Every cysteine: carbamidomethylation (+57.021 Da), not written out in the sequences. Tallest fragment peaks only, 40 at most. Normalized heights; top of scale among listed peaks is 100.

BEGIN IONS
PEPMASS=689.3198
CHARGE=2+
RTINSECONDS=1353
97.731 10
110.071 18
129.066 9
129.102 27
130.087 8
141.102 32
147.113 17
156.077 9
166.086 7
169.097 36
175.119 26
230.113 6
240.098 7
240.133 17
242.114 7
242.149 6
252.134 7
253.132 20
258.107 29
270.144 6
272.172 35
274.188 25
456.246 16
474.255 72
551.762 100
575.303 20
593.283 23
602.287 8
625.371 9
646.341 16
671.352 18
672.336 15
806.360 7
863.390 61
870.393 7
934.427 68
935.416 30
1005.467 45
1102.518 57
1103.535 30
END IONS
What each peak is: 147.113 (y1 +K), 474.255 (y4 +PTE), 575.303 (y5 +T), 646.341 (y6 +A), 863.390 (y8 +GC), 934.427 (y9 +A), 1005.467 (y10 +A), 1102.518 (y11 +P), 551.762 (y11++), 602.287 (y12++ +T), 129.102 (y1-H2O), 130.087 (y1-NH3), 456.246 (y4-H2O), 593.283 (y12-H2O++), 258.107 (b3-H2O), 129.066 (internal AG), 141.102 (internal PA-CO), 169.097 (internal PA), 240.133 (internal PAA), 252.134 (internal TPA-H2O), 270.144 (internal TPA)
Proposed peptide: SSTPAAGCATPTEK
Confidence: 99%
PTMs: only the fixed ones | Calculated monoisotopic mass: 1376.6242 Da | Protein: Glucocorticoid receptor (Nr3c1, P06537) | Residues: 159-172 | Residues whose order the peaks leave open: G7-C8, P11-E13

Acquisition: Source species: Mus musculus. Experimental condition: material: whole brain; genotype: wild type (Grb2 fl/fl control). Protein cleavage by trypsin. Instrument used: Q Exactive Plus. Fragmentation used: HCD.